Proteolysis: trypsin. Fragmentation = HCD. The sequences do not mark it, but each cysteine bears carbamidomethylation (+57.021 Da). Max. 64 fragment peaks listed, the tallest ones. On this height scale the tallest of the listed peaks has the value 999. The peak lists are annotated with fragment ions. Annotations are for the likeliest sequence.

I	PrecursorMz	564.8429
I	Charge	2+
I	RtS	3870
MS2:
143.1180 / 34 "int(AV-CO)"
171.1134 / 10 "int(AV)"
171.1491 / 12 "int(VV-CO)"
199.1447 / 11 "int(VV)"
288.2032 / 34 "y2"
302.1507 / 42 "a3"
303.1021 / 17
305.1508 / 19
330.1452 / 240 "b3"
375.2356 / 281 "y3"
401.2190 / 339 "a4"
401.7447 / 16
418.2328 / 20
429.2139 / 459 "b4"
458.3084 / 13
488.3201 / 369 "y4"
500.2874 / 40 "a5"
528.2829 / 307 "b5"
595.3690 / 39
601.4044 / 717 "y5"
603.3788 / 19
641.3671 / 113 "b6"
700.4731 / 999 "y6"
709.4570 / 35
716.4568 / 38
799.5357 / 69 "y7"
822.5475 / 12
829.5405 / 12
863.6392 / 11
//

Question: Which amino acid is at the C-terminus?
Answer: Arginine (R).

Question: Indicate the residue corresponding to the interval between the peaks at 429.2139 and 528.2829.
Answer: Gap of 99.0690 observed, consistent with residue mass 99.0684 for valine (V).

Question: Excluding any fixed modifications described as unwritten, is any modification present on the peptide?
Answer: Yes. Modification list: cyclisation to pyroglutamate on the N-terminus.

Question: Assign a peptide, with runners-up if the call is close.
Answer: [-17.0265]-QFAVVLLSLR
P(correct): 0.99
Also possible: none found

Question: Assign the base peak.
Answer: m/z 700.4731 represents y6, namely the last 6 residues (VLLSLR), charge 1+.

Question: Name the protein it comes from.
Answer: Codanin-1 (CDAN1, Q8IWY9), residues 625 to 634.

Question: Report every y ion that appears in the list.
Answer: y2, y3, y4, y5, y6 and y7.